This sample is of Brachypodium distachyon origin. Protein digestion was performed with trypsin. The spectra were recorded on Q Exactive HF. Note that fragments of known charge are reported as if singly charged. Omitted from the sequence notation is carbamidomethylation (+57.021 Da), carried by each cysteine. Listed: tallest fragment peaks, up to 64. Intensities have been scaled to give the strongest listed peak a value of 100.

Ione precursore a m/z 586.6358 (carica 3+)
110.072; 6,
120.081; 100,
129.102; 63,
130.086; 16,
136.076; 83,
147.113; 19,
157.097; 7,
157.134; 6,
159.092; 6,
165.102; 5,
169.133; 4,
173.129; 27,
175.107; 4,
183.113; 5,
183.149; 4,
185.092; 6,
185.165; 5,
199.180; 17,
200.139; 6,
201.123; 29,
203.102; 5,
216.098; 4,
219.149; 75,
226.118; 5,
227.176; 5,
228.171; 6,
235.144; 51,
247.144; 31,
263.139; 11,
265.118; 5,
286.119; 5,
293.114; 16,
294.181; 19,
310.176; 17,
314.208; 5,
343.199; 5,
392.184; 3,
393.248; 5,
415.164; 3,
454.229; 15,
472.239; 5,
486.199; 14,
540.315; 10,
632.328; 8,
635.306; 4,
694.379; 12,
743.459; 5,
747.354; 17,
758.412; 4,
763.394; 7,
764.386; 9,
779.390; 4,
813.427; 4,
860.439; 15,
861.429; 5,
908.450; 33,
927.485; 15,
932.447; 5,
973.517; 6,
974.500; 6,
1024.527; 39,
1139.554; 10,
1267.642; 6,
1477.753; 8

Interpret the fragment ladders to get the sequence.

Precursor: m/z 586.6358; charge: 3+; neutral mass: 1756.886 Da.

Reading from the C-terminal end, the y series starts at water plus a proton (19.018):
y1 147.113: +128.095 = K
y2 294.181: +147.068 = F
y3 393.248: +99.067 = V
y4 540.315: +147.067 = F
y6 813.427: +273.112 = tentatively C(+57.02) + L/I, or S + W, order unknown
y7 927.485: +114.058 = N
y8 1024.527: +97.042 = P
y9 1139.554: +115.027 = D
y10 1267.642: +128.088 = K
How far from the last y ion to MH+? 490.25 = a gap of unknown composition

From a start of one proton (1.007), the b ions read from the N-terminal end:
b2 263.139: +262.132 = tentatively V + Y, order unknown
b3 392.184: +129.045 = E

The complement of y 1267.642 lies 99.07 from b 392.184: V

Reading, N- to C-terminus: <262.132>EVKDPN<273.112>FVFK (unresolved stretches are given as masses).

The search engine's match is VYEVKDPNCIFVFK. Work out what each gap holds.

VY weighs 262.132, for the gap of 262.132.
C[Carbamidomethyl]I weighs 273.115, for the gap of 273.112.
The peptide's calculated mass is 1756.886 Da.

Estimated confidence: 99%
Assignments: 147.113 y(1)+; 294.181 y(2)+; 393.248 y(3)+; 540.315 y(4)+; 813.427 y(6)+; 927.485 y(7)+; 1024.527 y(8)+; 1139.554 y(9)+; 1267.642 y(10)+; 263.139 b(2)+; 392.184 b(3)+; 310.176 b(5)++; 129.102 y(1)-H2O+; 130.086 y(1)-NH3+; 1477.753 y(12)-H2O+; 235.144 a(2)+; 219.149 internal-FV-CO; 228.171 internal-VK; 247.144 internal-FV; 265.118 internal-YE-CO; 293.114 internal-YE; 343.199 internal-VKD; 472.239 internal-EVKD; 120.081 imm(F); 136.076 imm(Y)